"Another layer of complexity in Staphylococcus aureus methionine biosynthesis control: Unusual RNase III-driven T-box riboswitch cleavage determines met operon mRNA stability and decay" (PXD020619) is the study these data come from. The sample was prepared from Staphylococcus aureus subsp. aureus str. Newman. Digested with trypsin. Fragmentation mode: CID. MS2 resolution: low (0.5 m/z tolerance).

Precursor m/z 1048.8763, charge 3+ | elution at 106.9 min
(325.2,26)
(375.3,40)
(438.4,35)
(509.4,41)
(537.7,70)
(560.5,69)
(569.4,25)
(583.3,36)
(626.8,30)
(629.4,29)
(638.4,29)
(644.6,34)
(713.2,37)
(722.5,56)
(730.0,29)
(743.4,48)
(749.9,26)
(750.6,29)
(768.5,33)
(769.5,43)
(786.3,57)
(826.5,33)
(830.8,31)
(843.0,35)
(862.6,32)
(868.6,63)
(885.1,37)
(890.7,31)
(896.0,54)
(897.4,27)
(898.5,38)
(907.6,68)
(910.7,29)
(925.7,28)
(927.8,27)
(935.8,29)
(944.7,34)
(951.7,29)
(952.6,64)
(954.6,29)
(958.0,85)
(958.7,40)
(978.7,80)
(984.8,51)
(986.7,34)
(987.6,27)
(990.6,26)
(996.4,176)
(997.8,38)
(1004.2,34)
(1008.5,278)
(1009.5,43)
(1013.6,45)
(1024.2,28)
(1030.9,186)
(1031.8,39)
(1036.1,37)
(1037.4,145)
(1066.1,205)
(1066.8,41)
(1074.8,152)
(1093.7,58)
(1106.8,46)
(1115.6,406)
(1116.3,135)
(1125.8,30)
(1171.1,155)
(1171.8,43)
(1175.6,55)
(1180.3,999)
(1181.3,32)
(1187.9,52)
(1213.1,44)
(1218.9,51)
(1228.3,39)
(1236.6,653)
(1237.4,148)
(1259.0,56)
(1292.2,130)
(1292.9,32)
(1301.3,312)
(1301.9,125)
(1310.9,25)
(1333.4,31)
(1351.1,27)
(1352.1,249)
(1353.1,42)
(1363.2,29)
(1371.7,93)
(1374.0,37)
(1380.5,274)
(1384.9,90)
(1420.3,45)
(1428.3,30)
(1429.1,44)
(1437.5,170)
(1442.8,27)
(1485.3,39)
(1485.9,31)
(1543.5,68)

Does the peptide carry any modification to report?
Yes: a heavy SILAC label on K24 and a heavy SILAC label on R29.

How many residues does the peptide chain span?
Residue count: 29.

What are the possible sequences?
1) ASLNGTELEVDTTEIQNAALPNNK(+8)VESLR(+10) | confident, 99%

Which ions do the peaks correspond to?
1074.8	y9
907.6	y16^2
958.0	y17^2
1008.5	y18^2
1066.1	y19^2
1115.6	y20^2
1180.3	y21^2
1236.6	y22^2
1301.3	y23^2
1352.1	y24^2
1380.5	y25^2
1437.5	y26^2
1171.1	y21-H2O^2
1292.2	y23-H2O^2
996.4	y27^3 or b10-H2O

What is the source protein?
UDP-N-acetylglucosamine 1-carboxyvinyltransferase 2 (murA2, P65456), residues 66 to 94.

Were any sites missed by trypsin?
No missed cleavages.

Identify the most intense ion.
m/z 1180.3 represents y21^2, namely the last 21 residues (EVDTTEIQNAALPNNKVESLR), charge 2+.